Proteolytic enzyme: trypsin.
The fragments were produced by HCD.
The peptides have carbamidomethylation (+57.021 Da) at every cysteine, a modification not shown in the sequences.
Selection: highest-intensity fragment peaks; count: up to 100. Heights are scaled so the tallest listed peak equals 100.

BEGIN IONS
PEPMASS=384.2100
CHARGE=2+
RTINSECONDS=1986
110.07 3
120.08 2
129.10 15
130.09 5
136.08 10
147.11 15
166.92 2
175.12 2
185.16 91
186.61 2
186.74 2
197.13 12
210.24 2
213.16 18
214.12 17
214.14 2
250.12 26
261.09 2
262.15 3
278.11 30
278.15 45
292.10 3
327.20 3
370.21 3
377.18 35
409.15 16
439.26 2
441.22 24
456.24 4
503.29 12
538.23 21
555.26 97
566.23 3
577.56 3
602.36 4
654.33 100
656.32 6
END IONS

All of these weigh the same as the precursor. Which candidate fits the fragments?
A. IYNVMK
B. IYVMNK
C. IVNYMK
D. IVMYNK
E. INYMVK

Answer C: IVNYMK.

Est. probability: 99%
Fragment assignments: 147.11 y_1; 278.15 y_2; 441.22 y_3; 555.26 y_4; 654.33 y_5; 213.16 b_2; 327.20 b_3; 129.10 y_1-H2O; 130.09 y_1-NH3; 538.23 y_4-NH3; 185.16 a_2; 214.12 int. VN; 250.12 int. NY-CO; 278.11 int. NY; 377.18 int. VNY; 409.15 int. NYM; 136.08 Imm-Y